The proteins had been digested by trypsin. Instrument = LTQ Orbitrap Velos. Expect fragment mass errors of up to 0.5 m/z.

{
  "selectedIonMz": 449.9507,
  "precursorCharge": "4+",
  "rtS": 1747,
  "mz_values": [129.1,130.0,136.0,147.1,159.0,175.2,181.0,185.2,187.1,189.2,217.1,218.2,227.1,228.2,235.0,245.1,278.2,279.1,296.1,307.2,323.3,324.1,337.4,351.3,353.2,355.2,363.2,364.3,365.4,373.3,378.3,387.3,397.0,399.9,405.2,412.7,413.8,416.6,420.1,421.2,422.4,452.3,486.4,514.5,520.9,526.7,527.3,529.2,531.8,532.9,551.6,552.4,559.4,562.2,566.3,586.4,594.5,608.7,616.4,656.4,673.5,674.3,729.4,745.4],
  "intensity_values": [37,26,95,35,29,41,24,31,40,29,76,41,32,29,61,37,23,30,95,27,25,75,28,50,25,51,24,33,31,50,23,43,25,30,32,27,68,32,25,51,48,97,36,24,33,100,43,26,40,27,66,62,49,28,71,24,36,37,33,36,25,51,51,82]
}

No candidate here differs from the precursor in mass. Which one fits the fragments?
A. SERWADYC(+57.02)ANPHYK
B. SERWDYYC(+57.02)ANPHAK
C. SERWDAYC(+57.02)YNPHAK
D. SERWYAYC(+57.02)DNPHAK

Option C: SERWDAYC(+57.02)YNPHAK. The number of matched b and y ions is 12 for A, 18 for B, 23 for C and 18 for D.

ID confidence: 0.99
Fragment ions: 526.7 = y_8 2+ | 452.3 = y_4 | 136.0 = Imm-Y | 745.4 = b_6 | 217.1 = b_2 | 566.3 = y_5 | 674.3 = b_5 | 355.2 = y_3 | 729.4 = y_6 | 373.3 = b_3 or b_6 2+ | 559.4 = b_4 | 218.2 = y_2 | 187.1 = b_3 2+ | 129.1 = y_1-H2O | 147.1 = y_1 | 616.4 = b_9 2+ | 159.0 = Imm-W | 189.2 = a_2 | 562.2 = y_9 2+ | 673.5 = b_10 2+